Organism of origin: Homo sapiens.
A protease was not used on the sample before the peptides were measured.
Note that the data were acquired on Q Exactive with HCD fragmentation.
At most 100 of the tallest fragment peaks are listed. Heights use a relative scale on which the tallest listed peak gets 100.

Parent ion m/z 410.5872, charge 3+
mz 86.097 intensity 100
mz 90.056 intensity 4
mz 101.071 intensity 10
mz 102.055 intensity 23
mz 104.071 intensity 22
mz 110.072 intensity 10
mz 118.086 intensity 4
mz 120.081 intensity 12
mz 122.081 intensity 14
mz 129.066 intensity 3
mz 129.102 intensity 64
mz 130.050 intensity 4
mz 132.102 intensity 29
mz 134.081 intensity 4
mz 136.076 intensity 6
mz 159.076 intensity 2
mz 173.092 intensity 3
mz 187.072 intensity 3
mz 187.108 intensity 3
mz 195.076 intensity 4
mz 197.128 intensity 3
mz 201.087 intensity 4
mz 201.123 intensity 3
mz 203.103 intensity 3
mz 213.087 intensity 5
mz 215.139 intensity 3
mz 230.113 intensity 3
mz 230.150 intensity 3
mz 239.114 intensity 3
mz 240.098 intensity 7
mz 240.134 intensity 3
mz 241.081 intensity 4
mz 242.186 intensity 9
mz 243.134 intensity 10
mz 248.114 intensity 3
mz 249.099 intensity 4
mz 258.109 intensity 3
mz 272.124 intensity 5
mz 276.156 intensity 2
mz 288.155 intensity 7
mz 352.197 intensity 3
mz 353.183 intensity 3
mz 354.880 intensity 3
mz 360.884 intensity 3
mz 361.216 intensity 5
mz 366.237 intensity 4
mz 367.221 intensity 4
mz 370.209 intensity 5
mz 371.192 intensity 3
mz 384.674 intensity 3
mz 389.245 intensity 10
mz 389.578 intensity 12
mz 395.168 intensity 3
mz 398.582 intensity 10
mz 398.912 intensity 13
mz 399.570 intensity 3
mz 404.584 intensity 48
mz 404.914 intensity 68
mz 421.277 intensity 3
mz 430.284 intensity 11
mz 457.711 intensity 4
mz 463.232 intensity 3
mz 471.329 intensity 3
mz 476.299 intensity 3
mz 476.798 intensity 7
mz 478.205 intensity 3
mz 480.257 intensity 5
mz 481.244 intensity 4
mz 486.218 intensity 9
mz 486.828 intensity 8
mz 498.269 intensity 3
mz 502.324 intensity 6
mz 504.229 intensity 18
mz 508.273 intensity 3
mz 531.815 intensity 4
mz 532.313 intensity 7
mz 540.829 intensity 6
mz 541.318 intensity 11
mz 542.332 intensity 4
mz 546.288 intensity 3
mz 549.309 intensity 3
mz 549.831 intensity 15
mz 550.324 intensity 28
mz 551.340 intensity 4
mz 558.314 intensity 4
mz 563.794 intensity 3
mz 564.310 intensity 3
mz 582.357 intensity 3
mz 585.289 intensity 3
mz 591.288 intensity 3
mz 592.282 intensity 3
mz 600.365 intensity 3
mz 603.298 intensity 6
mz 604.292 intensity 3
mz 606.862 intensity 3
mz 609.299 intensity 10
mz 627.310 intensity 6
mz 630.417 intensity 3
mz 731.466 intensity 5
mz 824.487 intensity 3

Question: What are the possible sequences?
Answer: QEIKTKIKEL
Confidence in the match: very strong

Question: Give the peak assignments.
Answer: 86.097: imm. L/I; 101.071: a1; 102.055: imm. E; 132.102: y1; 230.113: a2; 230.150: internal KT; 240.098: b2-H2O; 241.081: b2-NH3; 242.186: internal IK; 243.134: y2-H2O; 258.109: b2; 353.183: b3-H2O; 366.237: y6²⁺; 371.192: b3; 404.584: precursor-H2O³⁺; 404.914: precursor-NH3³⁺; 421.277: y7-H2O²⁺; 430.284: y7²⁺; 471.329: internal IKTK; 476.299: b8-H2O²⁺; 476.798: b8-NH3²⁺; 486.828: y8²⁺; 502.324: y4; 540.829: b9-H2O²⁺; 541.318: b9-NH3²⁺; 549.831: b9²⁺; 630.417: y5; 731.466: y6; 824.487: b7-NH3

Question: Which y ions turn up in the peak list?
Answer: y1, y4, y5, y6, y7 and y8.